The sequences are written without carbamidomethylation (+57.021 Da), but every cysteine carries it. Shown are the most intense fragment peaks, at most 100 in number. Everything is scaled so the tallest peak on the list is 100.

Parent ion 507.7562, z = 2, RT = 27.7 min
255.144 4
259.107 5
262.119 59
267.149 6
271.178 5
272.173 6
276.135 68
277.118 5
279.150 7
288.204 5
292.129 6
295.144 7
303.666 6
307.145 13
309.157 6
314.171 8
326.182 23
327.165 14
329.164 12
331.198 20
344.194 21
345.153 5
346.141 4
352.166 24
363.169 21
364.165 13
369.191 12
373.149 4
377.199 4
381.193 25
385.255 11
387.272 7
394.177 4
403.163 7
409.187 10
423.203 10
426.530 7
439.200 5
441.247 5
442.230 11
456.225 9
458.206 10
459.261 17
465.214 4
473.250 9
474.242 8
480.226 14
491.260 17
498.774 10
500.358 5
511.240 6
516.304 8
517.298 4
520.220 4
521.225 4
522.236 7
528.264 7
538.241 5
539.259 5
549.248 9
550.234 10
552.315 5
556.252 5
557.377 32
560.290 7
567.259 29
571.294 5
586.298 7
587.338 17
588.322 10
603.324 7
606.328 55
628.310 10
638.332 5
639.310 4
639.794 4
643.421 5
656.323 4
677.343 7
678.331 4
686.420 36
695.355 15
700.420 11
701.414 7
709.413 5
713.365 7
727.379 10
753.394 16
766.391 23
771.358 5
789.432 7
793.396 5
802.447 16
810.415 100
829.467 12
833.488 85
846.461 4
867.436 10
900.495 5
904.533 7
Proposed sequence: GFGFFQSKP (secure, 99%)
Elemental formula: C50H67N11O12 | Precursor error: +0.8 ppm | Share of listed intensity explained: 38% | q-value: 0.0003 | Protein: Fumarylacetoacetate hydrolase (MXAN_6349, Q1CYQ0) | Position in protein: 184-192 | Taxon: Myxococcus xanthus | Order not shown by the fragments: G1-F2, S7-P9
Fragment matches: y3 at 331.198, y4 at 459.261, y5 at 606.328, y5^2 at 303.666, y6 at 753.394, y6^2 at 377.199, y7 at 810.415, b3 at 262.119, b4 at 409.187, b5 at 556.252, y3-17 at 314.171, y4-18 at 441.247, y4-17 at 442.230, y7-17 at 793.396, b5-18 at 538.241, a4 at 381.193, a5 at 528.264, internal-QSK-18 at 326.182, internal-QSK at 344.194, internal-FGF at 352.166, internal-FQS at 363.169, internal-FFQ at 423.203, internal-GFFQ at 480.226, internal-FQSK at 491.260

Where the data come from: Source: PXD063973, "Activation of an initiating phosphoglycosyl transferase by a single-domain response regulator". The specimen is from Myxococcus xanthus DK 1622. Sample conditions: strain: DK1622 background; material: cells. Enzyme: trypsin. Spectra were recorded on Orbitrap Exploris 480 using HCD fragmentation.